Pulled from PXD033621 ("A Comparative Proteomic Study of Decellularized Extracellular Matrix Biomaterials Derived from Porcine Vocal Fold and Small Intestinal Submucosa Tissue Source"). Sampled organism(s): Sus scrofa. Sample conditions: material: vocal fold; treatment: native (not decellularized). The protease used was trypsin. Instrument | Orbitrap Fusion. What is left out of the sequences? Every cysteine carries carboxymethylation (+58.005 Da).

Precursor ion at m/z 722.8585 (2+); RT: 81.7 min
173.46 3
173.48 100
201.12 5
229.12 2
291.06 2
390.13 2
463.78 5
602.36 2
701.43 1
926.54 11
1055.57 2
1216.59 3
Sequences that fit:
1. DICEPQVNSLLR [highly likely]
Modified residues: only the fixed ones
Theoretical neutral mass: 1443.7028 Da
Error: -0.2 ppm
Share of listed intensity explained: 23%
Bond coverage: 5 of 11
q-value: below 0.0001
Neutral mass: 1443.702 Da
Ion assignments:
- a2, 201.12
- b2, 229.12
- b3, 390.13
- y8(2+), 463.78
- y5, 602.36
- y6, 701.43
- y8, 926.54
- y9, 1055.57
- y10, 1216.59